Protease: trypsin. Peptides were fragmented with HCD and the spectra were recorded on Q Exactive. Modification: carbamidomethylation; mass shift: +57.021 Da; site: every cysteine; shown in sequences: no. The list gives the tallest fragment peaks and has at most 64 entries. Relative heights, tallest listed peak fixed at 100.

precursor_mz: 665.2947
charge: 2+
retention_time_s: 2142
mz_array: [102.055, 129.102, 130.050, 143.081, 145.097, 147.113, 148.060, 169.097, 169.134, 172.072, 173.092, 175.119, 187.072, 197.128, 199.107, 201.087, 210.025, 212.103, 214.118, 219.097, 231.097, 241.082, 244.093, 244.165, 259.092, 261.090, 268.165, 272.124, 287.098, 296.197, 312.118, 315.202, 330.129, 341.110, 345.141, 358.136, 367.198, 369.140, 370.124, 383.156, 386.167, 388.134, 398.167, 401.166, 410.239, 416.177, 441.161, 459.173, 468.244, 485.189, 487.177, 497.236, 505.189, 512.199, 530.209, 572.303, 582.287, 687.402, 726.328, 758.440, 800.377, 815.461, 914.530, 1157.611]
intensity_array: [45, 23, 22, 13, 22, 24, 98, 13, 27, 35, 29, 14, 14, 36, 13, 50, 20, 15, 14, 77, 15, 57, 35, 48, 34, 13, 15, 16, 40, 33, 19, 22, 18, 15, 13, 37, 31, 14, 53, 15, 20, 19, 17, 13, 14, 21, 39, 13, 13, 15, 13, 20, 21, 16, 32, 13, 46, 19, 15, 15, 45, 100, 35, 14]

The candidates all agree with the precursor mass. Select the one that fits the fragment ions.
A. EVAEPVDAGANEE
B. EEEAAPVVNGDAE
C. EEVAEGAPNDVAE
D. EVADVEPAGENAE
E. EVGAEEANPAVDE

The answer is B.

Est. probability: 0.99
Identified fragments: 148.06 y1, 219.10 y2, 241.08 b2-H2O, 370.12 b3-H2O, 201.09 y2-H2O, 582.29 int(PVVNGD), 102.06 a1, 800.38 y8, 287.10 int(NGD), 441.16 b4-H2O, 358.14 int(NGDA), 244.09 int(GDA), 259.09 b2, 296.20 int(PVV), 530.21 b5, 130.05 y1-H2O, 505.19 y5, 386.17 int(VNGD), 388.13 b3, 312.12 int(EEA-H2O), 330.13 int(EEA), 512.20 b5-H2O, 272.12 int(EAA), 268.17 int(APV), 231.10 a2, 726.33 b7, 410.24 int(PVVN), 401.17 int(EEAA), 487.18 y5-H2O, 459.17 b4
Probable second peptide in the scan: ATGGEVGATSALAPK, 2+, precursor 665.35. Ions: 147.11 y1, 173.09 b2, 244.17 y2, 315.20 y3, 416.18 b5, 687.40 y7, 758.44 y8, 815.46 y9, 914.53 y10, 1157.61 y13